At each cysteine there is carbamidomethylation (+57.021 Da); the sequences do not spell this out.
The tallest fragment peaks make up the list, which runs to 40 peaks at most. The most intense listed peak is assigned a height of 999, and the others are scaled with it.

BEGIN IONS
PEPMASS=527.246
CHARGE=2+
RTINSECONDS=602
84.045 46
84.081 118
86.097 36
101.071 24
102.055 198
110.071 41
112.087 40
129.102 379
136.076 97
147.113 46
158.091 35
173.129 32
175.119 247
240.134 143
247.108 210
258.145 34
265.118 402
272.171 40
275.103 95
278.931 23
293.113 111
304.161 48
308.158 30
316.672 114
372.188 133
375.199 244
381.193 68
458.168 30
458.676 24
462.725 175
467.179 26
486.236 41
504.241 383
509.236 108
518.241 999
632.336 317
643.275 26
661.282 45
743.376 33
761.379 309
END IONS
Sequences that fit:
  EYEKEAER: confident, 99%
Mods: none
Chemical formula: C44H68N12O18
Monoisotopic mass: 1052.4775 Da
Cleavages seen: 7 of 7
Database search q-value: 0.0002
Protein match: RNA-binding protein 25 (RBM25, P49756)
Position in protein: 474-481
Residues whose order the peaks leave open: none
Fragment matches:
84.045  Imm-E-H2O
84.081  Imm-K-NH3
102.055  a1
112.087  Imm-R-NH3
136.076  Imm-Y
158.091  y1-NH3
175.119  y1
240.134  int. EK-H2O
258.145  int. EK
265.118  a2
275.103  b2-H2O
293.113  b2
304.161  y2
308.158  y5-NH3++
316.672  y5++
372.188  y6-H2O++
375.199  y3
381.193  y6++
462.725  y7++
486.236  y4-H2O
504.241  y4
518.241  precursor-H2O++
632.336  y5
661.282  b5-H2O
761.379  y6

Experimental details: Species sampled: Homo sapiens. Conditions of this sample: treatment: bait: biotinylated LINC00955 RNA probe. The enzyme used for digestion was trypsin. Acquisition: HCD on Q Exactive HF.